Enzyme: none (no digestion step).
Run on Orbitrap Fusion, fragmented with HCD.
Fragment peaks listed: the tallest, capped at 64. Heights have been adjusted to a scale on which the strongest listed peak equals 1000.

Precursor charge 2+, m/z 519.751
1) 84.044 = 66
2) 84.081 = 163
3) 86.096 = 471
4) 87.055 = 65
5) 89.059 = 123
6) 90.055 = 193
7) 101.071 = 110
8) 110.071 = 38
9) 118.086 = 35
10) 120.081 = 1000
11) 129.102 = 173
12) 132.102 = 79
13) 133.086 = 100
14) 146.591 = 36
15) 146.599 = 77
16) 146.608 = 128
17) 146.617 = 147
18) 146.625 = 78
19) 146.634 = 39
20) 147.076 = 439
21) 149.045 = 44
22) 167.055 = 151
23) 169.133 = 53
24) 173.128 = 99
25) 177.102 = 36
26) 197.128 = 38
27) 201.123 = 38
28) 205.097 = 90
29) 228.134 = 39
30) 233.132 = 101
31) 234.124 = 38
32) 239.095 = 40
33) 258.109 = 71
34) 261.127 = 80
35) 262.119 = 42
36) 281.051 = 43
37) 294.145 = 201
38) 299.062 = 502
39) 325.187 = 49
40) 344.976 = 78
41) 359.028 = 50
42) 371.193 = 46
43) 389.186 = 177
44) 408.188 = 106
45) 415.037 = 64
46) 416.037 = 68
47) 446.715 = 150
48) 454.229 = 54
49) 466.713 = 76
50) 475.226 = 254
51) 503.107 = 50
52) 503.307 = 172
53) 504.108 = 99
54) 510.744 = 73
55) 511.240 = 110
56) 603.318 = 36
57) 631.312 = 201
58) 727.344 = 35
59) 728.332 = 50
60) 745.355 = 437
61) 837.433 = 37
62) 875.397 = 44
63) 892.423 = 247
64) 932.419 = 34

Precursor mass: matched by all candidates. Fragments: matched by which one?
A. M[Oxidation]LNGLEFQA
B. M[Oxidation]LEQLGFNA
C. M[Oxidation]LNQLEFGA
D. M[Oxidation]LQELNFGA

D = M[Oxidation]LQELNFGA.

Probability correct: 0.99
Annotated peaks: 84.044 (imm E-H2O), 86.096 (imm L/I), 87.055 (imm N), 90.055 (y1), 101.071 (imm Q), 120.081 (imm F), 147.076 (y2), 177.102 (internal FG-CO), 197.128 (b2-CH4SO), 205.097 (internal FG), 228.134 (internal LN), 233.132 (a2), 234.124 (internal NF-CO), 258.109 (internal QE), 261.127 (b2), 262.119 (internal NF), 294.145 (y3), 325.187 (b3-CH4SO), 371.193 (internal LQE), 389.186 (b3), 408.188 (y4), 454.229 (b4-CH4SO), 510.744 (parent-H2O++), 511.240 (parent-NH3++), 603.318 (a5), 631.312 (b5), 727.344 (b6-H2O), 728.332 (b6-NH3), 745.355 (b6), 875.397 (b7-NH3), 892.423 (b7), 932.419 (b8-NH3)